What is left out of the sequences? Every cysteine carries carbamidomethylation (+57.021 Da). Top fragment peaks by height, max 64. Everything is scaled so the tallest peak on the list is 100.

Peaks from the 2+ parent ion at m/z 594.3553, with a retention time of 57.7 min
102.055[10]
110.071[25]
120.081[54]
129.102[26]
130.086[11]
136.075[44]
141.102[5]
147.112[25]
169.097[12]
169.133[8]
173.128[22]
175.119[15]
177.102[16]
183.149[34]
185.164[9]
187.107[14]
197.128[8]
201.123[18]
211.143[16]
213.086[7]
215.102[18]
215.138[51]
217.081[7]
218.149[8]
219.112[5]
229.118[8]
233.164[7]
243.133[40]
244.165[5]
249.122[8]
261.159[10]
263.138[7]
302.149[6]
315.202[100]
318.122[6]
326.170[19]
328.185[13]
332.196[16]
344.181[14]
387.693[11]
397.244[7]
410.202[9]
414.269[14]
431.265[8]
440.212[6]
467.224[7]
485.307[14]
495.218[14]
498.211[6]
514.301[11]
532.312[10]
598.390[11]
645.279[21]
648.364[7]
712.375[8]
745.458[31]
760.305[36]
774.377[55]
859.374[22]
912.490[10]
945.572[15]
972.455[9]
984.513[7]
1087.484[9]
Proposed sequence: LETVFLAVPAK
ID confidence: 99%
Formula: C57H94N12O15; Precursor error: -0.1 ppm; Explained intensity: 45%; Cleavages seen: 9 of 10; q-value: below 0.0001; Protein: Xaa-Pro aminopeptidase 1-like (LOC116306636, A0A6P8J514); Precursor neutral mass: 1186.696 Da; Order not fixed by the main ion series: L1-E2
Fragment ions:
ion	m/z
y1	147.112
y2	218.149
y3	315.202
y4	414.269
y5	485.307
y6	598.390
y7	745.458
y9	945.572
b2	243.133
b3	344.181
y1-H2O	129.102
y1-NH3	130.086
y2-NH3	201.123
y4-NH3	397.244
b3-H2O	326.170
a2	215.138
int. FLA	332.196
int. VFLA	431.265
Imm-E	102.055
Imm-F	120.081
Apparently also in the isolation window: VDIVDFYCR [z=2] - y1 175.119, b2 215.102, b3 328.185, y3 498.211, y4 645.279, y5 760.305, y6 859.374, y7 972.455, y8 1087.484

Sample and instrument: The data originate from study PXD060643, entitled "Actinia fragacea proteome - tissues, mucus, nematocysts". The sample analysed here came from Actinia fragacea. Sample details: material: nematocysts; extract: SDT buffer protein extract, trypsin digest. Proteolytic enzyme: trypsin. Measured on Q Exactive HF.